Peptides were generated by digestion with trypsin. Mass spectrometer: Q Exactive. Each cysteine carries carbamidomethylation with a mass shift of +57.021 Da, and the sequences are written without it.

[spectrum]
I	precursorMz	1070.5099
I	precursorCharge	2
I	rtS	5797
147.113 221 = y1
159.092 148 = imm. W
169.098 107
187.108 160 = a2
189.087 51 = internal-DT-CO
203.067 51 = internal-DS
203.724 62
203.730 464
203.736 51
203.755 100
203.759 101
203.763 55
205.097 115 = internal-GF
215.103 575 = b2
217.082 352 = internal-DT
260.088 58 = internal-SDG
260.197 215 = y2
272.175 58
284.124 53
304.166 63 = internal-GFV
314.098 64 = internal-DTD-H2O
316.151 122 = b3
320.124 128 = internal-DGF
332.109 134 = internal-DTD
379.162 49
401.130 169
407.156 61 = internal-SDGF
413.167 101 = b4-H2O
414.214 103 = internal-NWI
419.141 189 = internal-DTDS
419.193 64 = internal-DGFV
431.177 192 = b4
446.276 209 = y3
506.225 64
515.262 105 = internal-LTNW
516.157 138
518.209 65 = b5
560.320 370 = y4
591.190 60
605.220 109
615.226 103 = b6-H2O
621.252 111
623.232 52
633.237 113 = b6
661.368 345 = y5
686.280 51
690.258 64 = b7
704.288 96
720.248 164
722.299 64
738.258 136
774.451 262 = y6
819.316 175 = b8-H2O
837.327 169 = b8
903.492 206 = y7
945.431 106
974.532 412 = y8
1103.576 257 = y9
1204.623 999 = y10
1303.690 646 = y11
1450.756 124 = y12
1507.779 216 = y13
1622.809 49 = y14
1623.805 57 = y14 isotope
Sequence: VDTDSDGFVTEAELTNWIK - 0.99
Mods: none
Precursor mass error: +2.1 ppm
Share of listed intensity explained: 77%
Cleavages seen: 17 of 18
Order not shown by the fragments: V1-D2